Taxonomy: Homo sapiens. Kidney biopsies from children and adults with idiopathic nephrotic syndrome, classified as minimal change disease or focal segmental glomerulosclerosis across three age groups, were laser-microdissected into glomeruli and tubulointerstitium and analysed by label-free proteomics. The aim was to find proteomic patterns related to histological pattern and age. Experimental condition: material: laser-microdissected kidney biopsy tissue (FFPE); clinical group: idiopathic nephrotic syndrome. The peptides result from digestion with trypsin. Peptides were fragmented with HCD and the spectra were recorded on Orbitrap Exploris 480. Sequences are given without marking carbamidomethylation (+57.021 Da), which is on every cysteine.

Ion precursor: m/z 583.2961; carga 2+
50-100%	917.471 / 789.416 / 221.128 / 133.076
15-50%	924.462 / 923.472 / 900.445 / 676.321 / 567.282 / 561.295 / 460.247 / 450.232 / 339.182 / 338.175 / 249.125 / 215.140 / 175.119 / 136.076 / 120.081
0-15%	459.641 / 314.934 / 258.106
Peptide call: TFQLDTAVDR, 0.99
Precursor error: +0.1 ppm
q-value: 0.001
Measured neutral mass: 1164.578 Da
Fragment annotation:
175.12: y1
460.25: y4
561.30: y5
676.32: y6
789.42: y7
917.47: y8
249.13: b2
900.45: y8-NH3
450.23: y8-H2O++
221.13: a2
120.08: immonium F